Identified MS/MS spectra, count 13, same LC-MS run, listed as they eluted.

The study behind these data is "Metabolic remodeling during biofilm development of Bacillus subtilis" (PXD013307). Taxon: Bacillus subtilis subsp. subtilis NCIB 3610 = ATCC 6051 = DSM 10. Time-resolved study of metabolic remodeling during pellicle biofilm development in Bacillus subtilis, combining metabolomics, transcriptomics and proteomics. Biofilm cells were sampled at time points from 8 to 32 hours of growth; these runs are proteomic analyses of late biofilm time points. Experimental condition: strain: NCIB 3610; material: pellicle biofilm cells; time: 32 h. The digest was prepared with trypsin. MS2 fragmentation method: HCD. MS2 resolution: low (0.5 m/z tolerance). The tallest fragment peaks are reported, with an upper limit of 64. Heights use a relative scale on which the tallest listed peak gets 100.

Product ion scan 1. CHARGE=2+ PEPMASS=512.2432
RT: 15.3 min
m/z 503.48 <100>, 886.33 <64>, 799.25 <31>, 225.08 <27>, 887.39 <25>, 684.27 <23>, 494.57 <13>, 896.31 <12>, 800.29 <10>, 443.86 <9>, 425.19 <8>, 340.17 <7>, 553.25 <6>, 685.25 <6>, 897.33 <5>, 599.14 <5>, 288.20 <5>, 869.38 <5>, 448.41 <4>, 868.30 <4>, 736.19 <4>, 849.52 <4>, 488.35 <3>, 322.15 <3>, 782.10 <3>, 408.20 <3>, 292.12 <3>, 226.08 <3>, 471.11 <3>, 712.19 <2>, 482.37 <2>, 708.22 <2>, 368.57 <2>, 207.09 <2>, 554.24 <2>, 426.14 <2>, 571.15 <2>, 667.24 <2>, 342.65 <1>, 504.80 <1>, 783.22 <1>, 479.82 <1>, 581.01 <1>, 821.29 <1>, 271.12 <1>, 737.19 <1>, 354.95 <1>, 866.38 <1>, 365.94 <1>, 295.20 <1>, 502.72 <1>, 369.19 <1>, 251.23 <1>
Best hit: HSDMQHIR (firm)
Monoisotopic mass: 1022.4716 Da | Bond coverage: 6 of 7 | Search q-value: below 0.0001
Explained peaks:
y2 288.20
y3 425.19
y4 553.25
y5 684.27
y6 799.25
y7 886.33
y7 2+ 443.86
b2 225.08
b3 340.17
b4 471.11
b5 599.14
b6 736.19
y3-NH3 408.20
y7-H2O 868.30
y7-NH3 869.38
b3-H2O 322.15
parent-H2O 2+ 503.48
y3 13C 426.14
y4 13C 554.24
y5 13C 685.25
b6 13C 737.19
y6 13C 800.29
y7 13C 887.39

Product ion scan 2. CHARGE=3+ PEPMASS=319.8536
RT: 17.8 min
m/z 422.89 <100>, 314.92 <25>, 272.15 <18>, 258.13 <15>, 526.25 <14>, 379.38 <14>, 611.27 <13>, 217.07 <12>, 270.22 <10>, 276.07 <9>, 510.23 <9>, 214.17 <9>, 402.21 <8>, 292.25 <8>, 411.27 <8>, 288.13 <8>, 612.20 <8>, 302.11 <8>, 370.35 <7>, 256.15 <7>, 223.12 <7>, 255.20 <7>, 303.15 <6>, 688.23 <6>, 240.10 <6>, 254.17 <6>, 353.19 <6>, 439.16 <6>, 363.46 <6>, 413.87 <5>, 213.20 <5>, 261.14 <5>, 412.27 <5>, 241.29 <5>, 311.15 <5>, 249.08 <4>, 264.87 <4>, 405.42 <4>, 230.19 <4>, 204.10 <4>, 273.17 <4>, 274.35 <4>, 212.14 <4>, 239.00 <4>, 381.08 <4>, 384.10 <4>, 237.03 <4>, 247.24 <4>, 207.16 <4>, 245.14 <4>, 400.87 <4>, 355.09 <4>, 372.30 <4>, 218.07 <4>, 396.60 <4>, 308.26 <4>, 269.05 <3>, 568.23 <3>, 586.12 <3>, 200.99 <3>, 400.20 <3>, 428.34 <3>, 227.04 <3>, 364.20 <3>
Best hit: LSETVRPR (good)
Monoisotopic mass: 956.5403 Da | Bond coverage: 5 of 7 | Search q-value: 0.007
Explained peaks:
y2 272.15
y3 428.34
y5 2+ 314.92
y6 2+ 379.38
y7 2+ 422.89
y4-NH3 510.23
y5-NH3 611.27

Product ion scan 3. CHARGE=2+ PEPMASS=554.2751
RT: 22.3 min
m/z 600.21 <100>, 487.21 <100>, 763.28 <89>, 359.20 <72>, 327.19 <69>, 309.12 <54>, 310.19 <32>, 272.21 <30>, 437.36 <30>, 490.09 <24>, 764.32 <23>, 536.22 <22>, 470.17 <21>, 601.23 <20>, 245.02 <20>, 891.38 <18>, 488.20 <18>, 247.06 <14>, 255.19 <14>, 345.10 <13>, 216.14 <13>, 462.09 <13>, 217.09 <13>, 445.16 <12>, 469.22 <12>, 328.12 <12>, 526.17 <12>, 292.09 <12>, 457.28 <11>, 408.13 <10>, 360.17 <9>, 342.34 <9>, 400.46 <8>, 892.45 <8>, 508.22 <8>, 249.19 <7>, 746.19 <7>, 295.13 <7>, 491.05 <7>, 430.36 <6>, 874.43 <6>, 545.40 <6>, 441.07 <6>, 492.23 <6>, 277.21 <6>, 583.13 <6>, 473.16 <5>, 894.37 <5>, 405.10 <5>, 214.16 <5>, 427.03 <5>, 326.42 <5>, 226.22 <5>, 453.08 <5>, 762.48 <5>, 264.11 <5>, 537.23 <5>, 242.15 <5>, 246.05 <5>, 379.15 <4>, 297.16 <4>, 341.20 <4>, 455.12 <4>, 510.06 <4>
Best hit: ESQYLQSPR (firm)
Monoisotopic mass: 1106.5356 Da | Bond coverage: 6 of 8 | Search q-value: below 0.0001
Explained peaks:
y2 272.21
y3 359.20
y4 487.21
y5 600.21
y6 763.28
y7 891.38
b3 345.10
b4 508.22
y2-NH3 255.19
y3-H2O 341.20
y4-H2O 469.22
y4-NH3 470.17
y7-NH3 874.43
b3-H2O 327.19
b4-H2O or y8 2+ 490.09
parent-H2O 2+ 545.40
y3 13C 360.17
y4 13C 488.20
y5 13C 601.23
y6 13C 764.32
y7 13C 892.45

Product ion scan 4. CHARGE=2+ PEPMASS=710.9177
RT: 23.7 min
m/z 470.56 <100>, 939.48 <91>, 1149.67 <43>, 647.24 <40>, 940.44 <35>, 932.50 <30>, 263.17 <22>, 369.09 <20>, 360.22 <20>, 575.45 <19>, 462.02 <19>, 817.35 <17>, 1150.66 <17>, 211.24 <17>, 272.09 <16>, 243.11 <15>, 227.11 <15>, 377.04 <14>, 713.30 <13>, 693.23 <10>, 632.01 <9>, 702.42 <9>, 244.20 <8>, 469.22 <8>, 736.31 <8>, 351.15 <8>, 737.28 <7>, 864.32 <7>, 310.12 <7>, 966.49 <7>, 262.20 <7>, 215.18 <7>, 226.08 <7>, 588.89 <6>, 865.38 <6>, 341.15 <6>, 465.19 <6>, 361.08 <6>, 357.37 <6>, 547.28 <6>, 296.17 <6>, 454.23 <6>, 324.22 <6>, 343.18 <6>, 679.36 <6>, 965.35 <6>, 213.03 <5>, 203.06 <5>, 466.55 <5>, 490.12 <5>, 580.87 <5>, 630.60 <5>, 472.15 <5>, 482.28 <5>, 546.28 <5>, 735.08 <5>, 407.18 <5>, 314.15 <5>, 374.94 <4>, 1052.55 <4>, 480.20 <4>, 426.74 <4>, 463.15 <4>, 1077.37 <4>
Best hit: SALPIPENKPAKR (good)
Monoisotopic mass: 1419.8198 Da | Bond coverage: 5 of 12 | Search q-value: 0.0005
Explained peaks:
y6 713.30
y8 939.48
y8 2+ 470.56
y9 1052.55
y10 1149.67
y10 2+ 575.45
y11 2+ 632.01
b3 272.09
b4 369.09
b5 482.28
b4-H2O 351.15
b9-H2O 932.50
a4 341.15
y8 13C 940.44
y10 13C 1150.66

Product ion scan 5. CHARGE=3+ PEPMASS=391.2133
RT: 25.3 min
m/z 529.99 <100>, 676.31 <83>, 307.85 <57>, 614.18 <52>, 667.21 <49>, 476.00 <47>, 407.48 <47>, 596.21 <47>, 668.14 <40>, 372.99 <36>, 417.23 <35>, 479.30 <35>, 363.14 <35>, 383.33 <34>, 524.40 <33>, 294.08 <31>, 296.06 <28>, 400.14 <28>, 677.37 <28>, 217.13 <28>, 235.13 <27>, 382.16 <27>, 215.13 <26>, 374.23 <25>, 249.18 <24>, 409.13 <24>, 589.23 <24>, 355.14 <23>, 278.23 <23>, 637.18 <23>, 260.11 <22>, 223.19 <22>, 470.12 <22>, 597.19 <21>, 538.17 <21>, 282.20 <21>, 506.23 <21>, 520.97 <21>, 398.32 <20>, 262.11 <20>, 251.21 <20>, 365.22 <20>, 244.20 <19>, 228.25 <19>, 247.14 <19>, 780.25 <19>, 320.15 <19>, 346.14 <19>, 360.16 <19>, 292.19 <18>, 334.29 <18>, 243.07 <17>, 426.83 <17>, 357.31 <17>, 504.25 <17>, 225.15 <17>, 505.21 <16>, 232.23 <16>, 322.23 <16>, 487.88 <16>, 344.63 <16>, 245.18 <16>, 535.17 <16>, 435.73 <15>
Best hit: ITSGHSIIMGR (firm)
Monoisotopic mass: 1170.6179 Da | Bond coverage: 9 of 10 | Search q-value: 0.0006
Explained peaks:
y2 232.23
y3 363.14
y4 476.00
y5 589.23
y6 676.31
y7 2+ 407.48
y8 2+ 435.73
y9 2+ 479.30
y10 2+ 529.99
b2 215.13
b6 2+ 292.19
y6 13C 677.37

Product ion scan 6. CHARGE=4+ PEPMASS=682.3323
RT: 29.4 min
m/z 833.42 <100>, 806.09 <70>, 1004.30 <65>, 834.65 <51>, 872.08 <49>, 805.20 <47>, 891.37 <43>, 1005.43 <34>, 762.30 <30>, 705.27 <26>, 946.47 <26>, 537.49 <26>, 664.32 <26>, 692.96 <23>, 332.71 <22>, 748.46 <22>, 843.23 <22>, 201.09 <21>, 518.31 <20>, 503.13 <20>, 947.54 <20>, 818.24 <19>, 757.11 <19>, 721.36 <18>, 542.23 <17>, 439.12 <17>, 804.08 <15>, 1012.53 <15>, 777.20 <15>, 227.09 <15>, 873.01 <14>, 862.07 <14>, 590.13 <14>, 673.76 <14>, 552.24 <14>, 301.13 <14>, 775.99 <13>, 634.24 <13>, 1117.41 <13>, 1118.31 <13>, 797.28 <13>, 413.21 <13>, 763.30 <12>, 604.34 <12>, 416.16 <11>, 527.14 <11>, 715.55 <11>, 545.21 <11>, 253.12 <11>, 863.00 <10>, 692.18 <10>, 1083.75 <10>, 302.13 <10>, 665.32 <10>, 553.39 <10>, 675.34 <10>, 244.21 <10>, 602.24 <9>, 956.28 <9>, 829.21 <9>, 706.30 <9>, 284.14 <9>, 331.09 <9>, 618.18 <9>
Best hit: ISSDYHDADLPEGENHIASATSIRK (firm)
Monoisotopic mass: 2725.2944 Da | Bond coverage: 14 of 24 | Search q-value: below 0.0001
Explained peaks:
y3 416.16
y5 604.34
y6 675.34
y7 762.30
y8 833.42
y9 946.47
y10 2+ 542.23
y12 2+ 664.32
y15 2+ 805.20
y16 2+ 862.07
y19 2+ 1012.53
y24 3+ 872.08
b2 201.09
b7 818.24
b9 1004.30
b10 1117.41
b16 2+ 891.37
y4 or b9 2+ 503.13
y7 13C 763.30
b9 13C 1005.43

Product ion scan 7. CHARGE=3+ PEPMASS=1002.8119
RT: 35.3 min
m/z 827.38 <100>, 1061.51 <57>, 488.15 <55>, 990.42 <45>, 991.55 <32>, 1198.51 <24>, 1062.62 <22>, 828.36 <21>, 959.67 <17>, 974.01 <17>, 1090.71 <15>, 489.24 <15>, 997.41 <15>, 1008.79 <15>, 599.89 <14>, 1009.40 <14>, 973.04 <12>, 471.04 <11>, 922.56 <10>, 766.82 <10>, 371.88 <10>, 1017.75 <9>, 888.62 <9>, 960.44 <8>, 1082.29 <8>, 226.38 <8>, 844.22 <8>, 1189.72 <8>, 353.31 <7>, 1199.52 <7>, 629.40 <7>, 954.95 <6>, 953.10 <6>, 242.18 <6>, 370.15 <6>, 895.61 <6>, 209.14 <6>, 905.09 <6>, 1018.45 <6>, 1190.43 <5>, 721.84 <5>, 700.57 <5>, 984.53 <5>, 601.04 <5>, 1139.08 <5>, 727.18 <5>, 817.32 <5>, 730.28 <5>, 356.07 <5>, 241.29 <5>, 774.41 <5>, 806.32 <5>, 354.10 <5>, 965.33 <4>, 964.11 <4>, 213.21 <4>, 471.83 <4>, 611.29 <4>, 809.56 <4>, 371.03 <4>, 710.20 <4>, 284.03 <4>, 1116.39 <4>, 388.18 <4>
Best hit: KLEEETNKEEGC[+57.0215]ITFHAYPLEPSER (firm)
Monoisotopic mass: 3005.4077 Da | Bond coverage: 10 of 24 | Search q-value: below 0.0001
Explained peaks:
y4 488.15
y7 827.38
y8 990.42
y9 1061.51
y10 1198.51
y10 2+ 599.89
y15 2+ 888.62
y17 2+ 1017.75
y18 2+ 1082.29
y20 2+ 1189.72
y23 3+ 922.56
b2 242.18
b5 629.40
b7 844.22
b15 2+ 905.09
b18 2+ 1090.71
b5-H2O 611.29
b17 2+ or y17-H2O 2+ 1008.79
y4 13C 489.24
y7 13C 828.36
y8 13C 991.55
y9 13C 1062.62
y10 13C 1199.52

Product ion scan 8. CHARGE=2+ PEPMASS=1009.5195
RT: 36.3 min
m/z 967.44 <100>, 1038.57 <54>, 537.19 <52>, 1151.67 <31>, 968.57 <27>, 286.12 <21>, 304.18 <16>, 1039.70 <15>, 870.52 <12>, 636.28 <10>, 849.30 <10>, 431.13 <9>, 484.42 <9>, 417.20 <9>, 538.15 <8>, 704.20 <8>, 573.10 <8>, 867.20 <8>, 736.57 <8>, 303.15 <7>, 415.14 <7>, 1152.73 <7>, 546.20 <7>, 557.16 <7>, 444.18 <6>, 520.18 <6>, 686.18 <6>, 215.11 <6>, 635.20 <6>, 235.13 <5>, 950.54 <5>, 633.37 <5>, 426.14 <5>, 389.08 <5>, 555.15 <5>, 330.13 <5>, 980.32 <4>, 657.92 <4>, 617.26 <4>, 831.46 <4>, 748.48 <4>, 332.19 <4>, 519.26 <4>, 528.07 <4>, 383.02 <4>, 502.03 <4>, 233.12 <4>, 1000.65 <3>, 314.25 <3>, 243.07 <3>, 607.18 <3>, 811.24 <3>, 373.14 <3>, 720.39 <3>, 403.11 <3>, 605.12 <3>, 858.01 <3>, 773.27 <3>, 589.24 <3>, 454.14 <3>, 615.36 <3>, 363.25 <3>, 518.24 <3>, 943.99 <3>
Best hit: MTALESAYIAPPHVPHGAR (firm)
Monoisotopic mass: 2017.0204 Da | Bond coverage: 14 of 18 | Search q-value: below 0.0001
Explained peaks:
y3 303.15
y5 537.19
y6 636.28
y7 773.27
y8 870.52
y9 967.44
y9 2+ 484.42
y10 1038.57
y11 1151.67
b2 233.12
b3 304.18
b4 417.20
b5 546.20
b6 633.37
b7 704.20
b9 980.32
y5-H2O 519.26
y9-NH3 950.54
b2-H2O 215.11
b5-H2O 528.07
b6-H2O 615.36
b7-H2O 686.18
b8-H2O 849.30
a5 518.24
b3-H2O or y3-NH3 286.12
y5 13C 538.15
y9 13C 968.57
y10 13C 1039.70
y11 13C 1152.73

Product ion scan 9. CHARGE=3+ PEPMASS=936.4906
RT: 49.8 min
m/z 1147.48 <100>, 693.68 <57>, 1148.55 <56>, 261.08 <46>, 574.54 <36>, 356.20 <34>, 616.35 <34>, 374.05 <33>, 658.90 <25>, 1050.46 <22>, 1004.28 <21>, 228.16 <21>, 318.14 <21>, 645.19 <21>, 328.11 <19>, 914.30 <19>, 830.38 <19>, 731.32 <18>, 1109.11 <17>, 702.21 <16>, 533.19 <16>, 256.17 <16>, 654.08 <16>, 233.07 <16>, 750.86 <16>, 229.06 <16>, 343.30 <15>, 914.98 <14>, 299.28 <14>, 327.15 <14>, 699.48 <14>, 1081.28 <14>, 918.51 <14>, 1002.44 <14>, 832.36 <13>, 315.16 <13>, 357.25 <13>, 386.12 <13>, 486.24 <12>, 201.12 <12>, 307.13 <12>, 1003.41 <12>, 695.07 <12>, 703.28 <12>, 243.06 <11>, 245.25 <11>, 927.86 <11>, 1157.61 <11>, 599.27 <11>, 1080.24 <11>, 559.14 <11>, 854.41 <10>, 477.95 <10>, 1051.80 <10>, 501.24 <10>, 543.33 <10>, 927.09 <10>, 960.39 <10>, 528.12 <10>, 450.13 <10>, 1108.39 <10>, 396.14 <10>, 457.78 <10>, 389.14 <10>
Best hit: VGALEGAPHGITVNALC[+57.0215]PGYVDTQLVR (good)
Monoisotopic mass: 2806.4436 Da | Bond coverage: 11 of 26 | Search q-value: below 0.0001
Explained peaks:
y5 616.35
y6 731.32
y7 830.38
y9 1050.46
y10 1147.48
y10 2+ 574.54
y17 2+ 960.39
b3 228.16
b9 832.36
b11 1002.44
b14 2+ 658.90
b16 2+ 750.86
y5-NH3 599.27
y10 13C 1148.55

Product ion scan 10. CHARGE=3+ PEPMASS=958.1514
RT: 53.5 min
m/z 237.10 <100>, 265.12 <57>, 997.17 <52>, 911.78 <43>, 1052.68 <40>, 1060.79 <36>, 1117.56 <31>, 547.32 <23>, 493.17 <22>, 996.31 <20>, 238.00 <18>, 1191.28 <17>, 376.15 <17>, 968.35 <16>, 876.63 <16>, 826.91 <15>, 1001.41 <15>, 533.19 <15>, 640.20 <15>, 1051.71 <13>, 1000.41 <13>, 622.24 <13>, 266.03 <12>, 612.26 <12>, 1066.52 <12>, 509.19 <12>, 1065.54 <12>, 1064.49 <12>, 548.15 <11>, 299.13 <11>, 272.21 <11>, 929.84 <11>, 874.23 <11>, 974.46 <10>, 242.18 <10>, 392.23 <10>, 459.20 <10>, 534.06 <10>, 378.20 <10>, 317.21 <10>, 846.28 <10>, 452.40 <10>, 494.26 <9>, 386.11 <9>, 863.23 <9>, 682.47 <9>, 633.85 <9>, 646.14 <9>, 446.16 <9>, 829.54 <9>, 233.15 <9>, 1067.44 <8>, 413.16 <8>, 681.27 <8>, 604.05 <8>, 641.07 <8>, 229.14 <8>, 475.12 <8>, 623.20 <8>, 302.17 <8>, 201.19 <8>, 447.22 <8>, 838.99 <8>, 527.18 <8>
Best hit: TYLDFIQGIAVSNLGHC[+57.0215]HEAVTEAVK (firm)
Monoisotopic mass: 2871.4225 Da | Bond coverage: 11 of 25 | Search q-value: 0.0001
Explained peaks:
y3 317.21
y4 446.16
y5 547.32
y8 846.28
y17 2+ 911.78
y18 2+ 968.35
y20 2+ 1060.79
y21 2+ 1117.56
b2 265.12
b3 378.20
b4 493.17
b5 640.20
y2-NH3 229.14
y3-H2O 299.13
b4-H2O 475.12
b5-H2O 622.24
a2 237.10
b9 or y20-H2O 2+ 1051.71
b4 13C 494.26
b5 13C 641.07

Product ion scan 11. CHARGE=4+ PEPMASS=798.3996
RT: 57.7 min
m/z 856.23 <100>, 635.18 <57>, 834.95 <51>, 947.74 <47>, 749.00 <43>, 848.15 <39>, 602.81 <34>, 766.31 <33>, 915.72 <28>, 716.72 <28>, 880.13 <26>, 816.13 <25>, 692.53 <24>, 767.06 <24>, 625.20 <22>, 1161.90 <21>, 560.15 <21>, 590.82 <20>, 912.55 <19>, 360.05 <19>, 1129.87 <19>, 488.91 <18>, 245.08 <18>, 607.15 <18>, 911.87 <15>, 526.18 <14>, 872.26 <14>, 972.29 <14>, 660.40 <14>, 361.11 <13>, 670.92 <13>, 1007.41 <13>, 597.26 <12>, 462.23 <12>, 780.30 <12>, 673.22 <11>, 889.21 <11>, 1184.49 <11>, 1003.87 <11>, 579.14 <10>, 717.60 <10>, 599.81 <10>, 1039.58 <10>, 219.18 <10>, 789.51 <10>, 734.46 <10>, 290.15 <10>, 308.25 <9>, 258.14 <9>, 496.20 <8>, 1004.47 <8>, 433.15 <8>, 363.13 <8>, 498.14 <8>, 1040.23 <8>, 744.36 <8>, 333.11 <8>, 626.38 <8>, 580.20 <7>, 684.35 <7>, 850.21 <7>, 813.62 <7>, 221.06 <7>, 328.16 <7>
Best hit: YGSAFVPM[+15.9949]DEALAQVVIDLSNRPHLEM[+15.9949]R (good)
Monoisotopic mass: 3189.5587 Da | Bond coverage: 12 of 27 | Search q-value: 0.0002
Explained peaks:
y10 2+ 635.18
y11 2+ 692.53
y15 2+ 911.87
y16 2+ 947.74
y18 2+ 1039.58
y20 2+ 1161.90
y22 3+ 856.23
b2 221.06
b3 308.25
b5 526.18
b6 625.20
b11 1184.49
b14 2+ 749.00
y3-H2O 433.15
y5-NH3 684.35
y6-H2O 780.30
y22-H2O 3+ 850.21
b3-H2O 290.15
a5 498.14
a6 597.26
y14 2+ or b16 2+ 848.15
b6 13C 626.38

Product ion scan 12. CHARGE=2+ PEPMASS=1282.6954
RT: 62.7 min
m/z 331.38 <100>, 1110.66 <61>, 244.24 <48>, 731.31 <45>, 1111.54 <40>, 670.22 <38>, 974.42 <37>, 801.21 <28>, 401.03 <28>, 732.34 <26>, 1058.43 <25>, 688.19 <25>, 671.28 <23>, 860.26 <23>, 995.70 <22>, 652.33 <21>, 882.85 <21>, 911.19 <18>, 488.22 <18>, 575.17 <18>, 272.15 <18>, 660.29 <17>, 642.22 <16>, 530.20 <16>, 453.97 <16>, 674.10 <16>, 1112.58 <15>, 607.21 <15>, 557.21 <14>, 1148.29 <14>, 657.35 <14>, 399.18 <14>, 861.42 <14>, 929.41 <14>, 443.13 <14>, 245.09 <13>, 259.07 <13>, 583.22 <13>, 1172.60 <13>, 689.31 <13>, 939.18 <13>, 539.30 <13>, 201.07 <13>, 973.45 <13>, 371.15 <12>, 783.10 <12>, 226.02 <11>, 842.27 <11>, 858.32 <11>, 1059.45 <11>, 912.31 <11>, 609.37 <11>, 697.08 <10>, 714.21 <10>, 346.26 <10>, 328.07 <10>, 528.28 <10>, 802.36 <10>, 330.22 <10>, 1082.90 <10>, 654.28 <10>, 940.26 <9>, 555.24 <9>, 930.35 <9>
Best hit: AAEESSLLGAELLGIHLEGPFVSPK (good)
Monoisotopic mass: 2563.3534 Da | Bond coverage: 15 of 24 | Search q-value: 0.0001
Explained peaks:
y2 244.24
y3 331.38
y7 731.31
y8 860.26
y9 973.45
y10 1110.66
y18 2+ 939.18
y19 2+ 995.70
b3 272.15
b4 401.03
b5 488.22
b6 575.17
b7 688.19
b8 801.21
b9 858.32
b10 929.41
b11 1058.43
y2-H2O 226.02
y6-NH3 657.35
b6-H2O 557.21
b7-H2O 670.22
a7 660.29
b7 13C 689.31
y7 13C 732.34
b8 13C 802.36
y8 13C 861.42
b10 13C 930.35
b11 13C 1059.45
y10 13C 1111.54

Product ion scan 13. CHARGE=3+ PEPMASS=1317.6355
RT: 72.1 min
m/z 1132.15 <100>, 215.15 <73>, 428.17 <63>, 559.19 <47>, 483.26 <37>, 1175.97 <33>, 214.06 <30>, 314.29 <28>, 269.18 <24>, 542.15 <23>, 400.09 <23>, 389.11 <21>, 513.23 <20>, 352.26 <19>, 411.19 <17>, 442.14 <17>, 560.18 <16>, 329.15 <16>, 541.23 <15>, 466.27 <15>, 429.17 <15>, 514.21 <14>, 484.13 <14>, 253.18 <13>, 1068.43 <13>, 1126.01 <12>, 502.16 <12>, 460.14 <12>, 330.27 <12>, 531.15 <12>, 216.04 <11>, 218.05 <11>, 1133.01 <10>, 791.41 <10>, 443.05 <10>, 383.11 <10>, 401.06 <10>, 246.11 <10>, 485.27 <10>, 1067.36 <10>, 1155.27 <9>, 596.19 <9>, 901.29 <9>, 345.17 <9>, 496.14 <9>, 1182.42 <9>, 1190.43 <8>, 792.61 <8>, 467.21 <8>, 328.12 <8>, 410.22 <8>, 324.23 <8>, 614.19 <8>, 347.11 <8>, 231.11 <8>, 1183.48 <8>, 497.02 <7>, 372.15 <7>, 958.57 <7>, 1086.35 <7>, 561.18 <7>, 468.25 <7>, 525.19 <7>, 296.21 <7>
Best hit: TLVNMPGNMLTATDLASYAEELAAKYDFEC[+57.0215]EILEK (good)
Monoisotopic mass: 3949.8675 Da | Bond coverage: 11 of 34 | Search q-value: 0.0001
Explained peaks:
y3 389.11
y4 502.16
y6 791.41
y8 1067.36
y9 1182.42
y20 2+ 1190.43
b2 215.15
b3 314.29
b4 428.17
b5 559.19
b9 958.57
y3-NH3 372.15
y5-NH3 614.19
b3-H2O 296.21
b4-H2O 410.22
b4-NH3 411.19
b5-H2O 541.23
b5-NH3 542.15
b4 13C 429.17
b5 13C 560.18
y9 13C 1183.48